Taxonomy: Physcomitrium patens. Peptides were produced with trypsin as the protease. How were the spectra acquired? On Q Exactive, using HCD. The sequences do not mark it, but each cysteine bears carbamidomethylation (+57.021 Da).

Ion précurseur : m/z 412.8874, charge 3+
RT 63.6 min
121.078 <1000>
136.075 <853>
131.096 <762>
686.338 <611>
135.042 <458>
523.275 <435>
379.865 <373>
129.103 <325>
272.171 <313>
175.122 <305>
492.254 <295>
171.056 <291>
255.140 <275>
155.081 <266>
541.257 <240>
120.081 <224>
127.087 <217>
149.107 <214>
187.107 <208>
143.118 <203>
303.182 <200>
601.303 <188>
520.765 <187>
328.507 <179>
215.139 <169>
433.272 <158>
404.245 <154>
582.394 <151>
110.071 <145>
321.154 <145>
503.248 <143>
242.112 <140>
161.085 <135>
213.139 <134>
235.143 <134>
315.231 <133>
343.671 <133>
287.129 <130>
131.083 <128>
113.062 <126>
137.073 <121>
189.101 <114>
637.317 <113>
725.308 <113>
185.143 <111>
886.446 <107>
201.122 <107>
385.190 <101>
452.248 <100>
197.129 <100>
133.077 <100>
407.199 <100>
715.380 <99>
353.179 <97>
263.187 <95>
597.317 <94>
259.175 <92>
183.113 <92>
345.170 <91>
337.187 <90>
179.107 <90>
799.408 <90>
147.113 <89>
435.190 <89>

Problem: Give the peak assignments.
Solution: 110.07 (H immonium); 136.08 (Y immonium); 175.12 (y1+); 197.13 (b2+); 242.11 (int. GPS); 255.14 (y2-NH3+); 272.17 (y2+); 328.51 (y9+++); 343.67 (y6++); 379.87 (y11+++); 452.25 (int. PGPSI); 492.25 (y9++); 520.77 (y10++); 523.28 (y5+); 686.34 (y6+); 799.41 (y7+); 886.45 (y8+)

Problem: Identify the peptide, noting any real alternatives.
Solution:
- VPGPSIYGGHPR [0.99]